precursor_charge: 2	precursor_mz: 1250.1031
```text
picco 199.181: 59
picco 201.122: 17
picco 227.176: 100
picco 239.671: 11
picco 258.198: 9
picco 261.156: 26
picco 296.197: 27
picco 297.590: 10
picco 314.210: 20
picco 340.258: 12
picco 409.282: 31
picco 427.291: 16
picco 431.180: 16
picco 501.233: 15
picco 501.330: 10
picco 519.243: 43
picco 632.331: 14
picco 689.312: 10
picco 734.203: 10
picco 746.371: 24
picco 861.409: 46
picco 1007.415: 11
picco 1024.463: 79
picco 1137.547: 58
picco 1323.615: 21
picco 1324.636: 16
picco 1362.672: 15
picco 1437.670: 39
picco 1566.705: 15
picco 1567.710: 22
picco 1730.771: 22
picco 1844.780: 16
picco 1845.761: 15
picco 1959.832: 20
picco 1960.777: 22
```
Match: ILLSLDDYENWLYDNIEENK, probability 99%
Molecular formula: C113H167N25O39
Calculated monoisotopic mass: 2498.1853 Da
Precursor mass error: +2.5 ppm
Intensity explained: 85%
Bonds covered: 15 of 19
Peak labels: 261.156 = y2, 519.243 = y4, 632.331 = y5, 746.371 = y6, 861.409 = y7, 1024.463 = y8, 1137.547 = y9, 1323.615 = y10, 1437.670 = y11, 1566.705 = y12, 1844.780 = y14, 1959.832 = y15, 227.176 = b2, 340.258 = b3, 427.291 = b4, 1362.672 = b11, 501.233 = y4-H2O, 1007.415 = y8-NH3, 409.282 = b4-H2O, 199.181 = a2, 201.122 = internal LS, 296.197 = internal LLS-H2O, 314.210 = internal LLS, 431.180 = internal SLDD, 1567.710 = y12 iso1

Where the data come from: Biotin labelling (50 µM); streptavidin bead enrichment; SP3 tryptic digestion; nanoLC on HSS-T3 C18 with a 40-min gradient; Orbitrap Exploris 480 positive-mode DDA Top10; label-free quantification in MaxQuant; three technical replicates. Recorded for this sample: organism: Plasmodium falciparum; strain: NF54; extract: streptavidin pull-down of biotinylated proteins; method: nanoLC-MS/MS Orbitrap Exploris 480 DDA positive mode. Peptides were produced with trypsin as the protease. Fragmentation type: HCD.